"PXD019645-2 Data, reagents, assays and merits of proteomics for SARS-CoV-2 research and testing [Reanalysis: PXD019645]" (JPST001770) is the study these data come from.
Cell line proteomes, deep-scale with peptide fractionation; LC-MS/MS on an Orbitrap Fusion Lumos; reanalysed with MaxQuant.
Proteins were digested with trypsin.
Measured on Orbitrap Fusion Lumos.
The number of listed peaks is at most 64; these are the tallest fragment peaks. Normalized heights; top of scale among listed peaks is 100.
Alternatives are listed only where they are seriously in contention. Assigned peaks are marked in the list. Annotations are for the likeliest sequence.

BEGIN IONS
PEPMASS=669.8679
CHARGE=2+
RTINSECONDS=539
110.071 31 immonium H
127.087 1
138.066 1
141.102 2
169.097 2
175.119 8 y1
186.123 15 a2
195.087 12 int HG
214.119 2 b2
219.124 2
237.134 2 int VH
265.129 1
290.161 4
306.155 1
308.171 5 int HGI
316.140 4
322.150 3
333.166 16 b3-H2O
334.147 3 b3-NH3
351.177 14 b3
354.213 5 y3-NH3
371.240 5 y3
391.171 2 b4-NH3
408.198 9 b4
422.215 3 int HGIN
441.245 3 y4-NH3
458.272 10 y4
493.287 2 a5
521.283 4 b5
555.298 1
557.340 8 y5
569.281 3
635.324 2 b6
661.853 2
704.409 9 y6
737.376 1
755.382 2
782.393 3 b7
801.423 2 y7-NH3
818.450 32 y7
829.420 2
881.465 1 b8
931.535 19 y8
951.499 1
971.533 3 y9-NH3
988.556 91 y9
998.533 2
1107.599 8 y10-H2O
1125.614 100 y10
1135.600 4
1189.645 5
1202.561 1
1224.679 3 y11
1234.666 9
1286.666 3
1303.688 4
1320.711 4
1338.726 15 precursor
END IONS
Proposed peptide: NVHGINFVSPVR (0.99)
Mods: none
Precursor error: +0.6 ppm
Intensity explained: 87%
Measured neutral mass: 1337.721 Da
Order not fixed by the main ion series: P10-V11